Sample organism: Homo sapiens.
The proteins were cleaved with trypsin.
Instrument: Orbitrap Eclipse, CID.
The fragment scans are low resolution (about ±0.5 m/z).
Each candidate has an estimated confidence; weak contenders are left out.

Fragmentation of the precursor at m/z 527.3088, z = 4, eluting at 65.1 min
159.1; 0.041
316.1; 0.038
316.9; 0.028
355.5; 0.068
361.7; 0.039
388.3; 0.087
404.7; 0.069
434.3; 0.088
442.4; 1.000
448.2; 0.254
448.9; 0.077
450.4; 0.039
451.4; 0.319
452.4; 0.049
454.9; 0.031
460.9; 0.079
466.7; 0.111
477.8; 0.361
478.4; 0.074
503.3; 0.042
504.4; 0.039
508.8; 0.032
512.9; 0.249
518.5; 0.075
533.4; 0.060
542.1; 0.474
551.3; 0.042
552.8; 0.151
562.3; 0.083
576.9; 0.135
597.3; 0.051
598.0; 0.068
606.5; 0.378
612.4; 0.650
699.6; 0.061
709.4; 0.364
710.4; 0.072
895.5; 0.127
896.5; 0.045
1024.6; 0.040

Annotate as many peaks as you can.
imm W at 159.1; b1 at 434.3; y2++ at 442.4; b4++ at 448.2; y1 at 451.4; y1 13C at 452.4; y6+++ at 466.7; y3++ at 477.8; b5++ at 512.9; y4++ at 542.1; b2 at 562.3; b6++ at 576.9; y5++ at 606.5; b7++ at 612.4; y6++ at 699.6; b3 at 709.4; b3 13C at 710.4; b4 at 895.5; b4 13C at 896.5; b5 at 1024.6

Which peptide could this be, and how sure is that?
1. (+304.21)-EQFWEQAK(+304.21)K(+304.21) [very strong, 99%]

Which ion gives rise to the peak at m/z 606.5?
The m/z 606.5 peak is y5++, meaning the last 5 residues (EQAKK), charge 2+.

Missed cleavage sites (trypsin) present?
1, located after K8.

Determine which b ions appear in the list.
b1, b2, b3, b4, b5, b6 and b7.